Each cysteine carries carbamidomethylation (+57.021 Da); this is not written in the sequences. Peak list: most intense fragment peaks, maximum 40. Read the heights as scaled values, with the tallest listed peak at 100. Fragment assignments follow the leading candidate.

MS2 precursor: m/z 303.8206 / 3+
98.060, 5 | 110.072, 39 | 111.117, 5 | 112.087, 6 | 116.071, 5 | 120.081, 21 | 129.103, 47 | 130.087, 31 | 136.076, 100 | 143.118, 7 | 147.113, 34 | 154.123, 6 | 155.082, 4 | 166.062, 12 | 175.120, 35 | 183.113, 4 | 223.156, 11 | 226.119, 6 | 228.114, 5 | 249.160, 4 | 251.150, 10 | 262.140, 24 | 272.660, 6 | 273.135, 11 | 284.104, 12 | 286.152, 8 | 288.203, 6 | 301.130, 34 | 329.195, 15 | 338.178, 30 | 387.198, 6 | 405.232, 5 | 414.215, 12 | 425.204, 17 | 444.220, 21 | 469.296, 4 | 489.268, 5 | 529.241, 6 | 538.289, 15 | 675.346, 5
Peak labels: 147.113: y1, 262.140: y2, 425.204: y3, 538.289: y4, 675.346: y5, 338.178: y5²⁺, 129.103: y1-H2O, 130.087: y1-NH3, 223.156: int. HI-CO, 251.150: int. HI, 273.135: int. YH-CO, 301.130: int. YH, 414.215: int. YHI, 529.241: int. HIYD, 110.072: imm H, 136.076: imm Y
Best match: AYHIYDK
Reliability: high
Next best: n/a
Formula: C43H60N10O12
Error: +0.8 ppm
Explained intensity: 66%
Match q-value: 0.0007
From protein: beta-glucosidase (A0A8R2C7J1)
Organism: Bombyx mori
Order not shown by the fragments: A1-Y2

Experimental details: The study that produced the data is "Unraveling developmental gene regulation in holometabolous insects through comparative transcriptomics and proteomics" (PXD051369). The sample under study is from Bombyx mori. Experimental condition: material: whole animal; time: pupa, day 3 post-pupation; stage: pupa. The digestion used trypsin. The spectra come from Orbitrap Exploris 480, and fragmentation was by HCD.